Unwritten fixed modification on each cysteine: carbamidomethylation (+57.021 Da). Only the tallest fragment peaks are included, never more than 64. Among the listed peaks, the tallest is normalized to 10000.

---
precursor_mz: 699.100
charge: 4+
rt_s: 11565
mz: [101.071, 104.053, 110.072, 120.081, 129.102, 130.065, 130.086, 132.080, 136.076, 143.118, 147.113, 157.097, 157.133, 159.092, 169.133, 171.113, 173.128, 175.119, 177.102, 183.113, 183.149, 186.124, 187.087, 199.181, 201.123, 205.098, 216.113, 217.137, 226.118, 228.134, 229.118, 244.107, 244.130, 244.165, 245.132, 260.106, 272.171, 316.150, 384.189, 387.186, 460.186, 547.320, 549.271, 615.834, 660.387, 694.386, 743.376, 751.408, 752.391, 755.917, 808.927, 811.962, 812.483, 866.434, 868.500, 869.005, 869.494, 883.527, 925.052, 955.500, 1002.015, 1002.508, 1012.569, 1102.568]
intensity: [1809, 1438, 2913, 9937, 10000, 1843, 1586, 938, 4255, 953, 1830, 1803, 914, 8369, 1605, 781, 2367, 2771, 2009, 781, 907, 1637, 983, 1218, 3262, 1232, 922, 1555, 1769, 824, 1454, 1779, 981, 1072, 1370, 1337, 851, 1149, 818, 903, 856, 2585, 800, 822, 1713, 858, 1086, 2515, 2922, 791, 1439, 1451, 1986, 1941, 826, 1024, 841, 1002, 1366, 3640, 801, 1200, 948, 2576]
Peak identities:
mz,ion
101.071,immonium Q
104.053,immonium M
120.081,immonium F
129.102,a2
130.086,y1-NH3
143.118,LG-CO internal
147.113,y1
157.097,b2
159.092,immonium W
171.113,LG internal
173.128,SL-CO internal
177.102,FG-CO internal
183.113,y6 3+
186.124,GK internal
201.123,SL internal
205.098,FG internal
216.113,GW-CO internal
229.118,LD internal
244.107,GW internal
244.130,DK internal
260.106,MQ internal
316.150,SLD internal
387.186,ASLD internal
547.320,y6
615.834,y12 2+
694.386,y7
743.376,y15-H2O 2+
751.408,y8
752.391,y15 2+
808.927,y16 2+
866.434,y17 2+
955.500,y10
1002.015,y20 2+
1002.508,y20 2+ iso1
1102.568,y11
Peptide call: VGWSTMQASLDLGTDKFGFGFGGTGKK selected as M+1
Certainty: 0.90
Mods: none
Chemical formula: C126H190N32O38S
Calculated monoisotopic mass: 2791.3640 Da
Protein: ATP-dependent RNA helicase DDX1 (DDX1, Q92499)
Residues: 147-173
Species: Homo sapiens
Observed mass: 2792.371 Da (M+1 peak)
Order not fixed by the main ion series: V1-G2, W3-Q7, A8-L10, G13-D15, G18-F19, G22-K26

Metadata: organism=Homo sapiens. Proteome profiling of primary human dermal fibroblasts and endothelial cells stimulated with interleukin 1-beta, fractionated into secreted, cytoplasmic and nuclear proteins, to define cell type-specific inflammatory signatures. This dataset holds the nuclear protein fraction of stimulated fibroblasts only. Interleukin 1-beta stimulated fibroblasts fractionated into nuclear proteins; bottom-up digestion, data-dependent LC-MS/MS on a Q Exactive Orbitrap, MaxQuant label-free quantification. Recorded for this sample: material: fibroblast cells; treatment: interleukin 1-beta; extract: nuclear protein fraction; method: data-dependent LC-MS/MS, Q Exactive, label-free. Digest: trypsin. Which fragmentation method? HCD.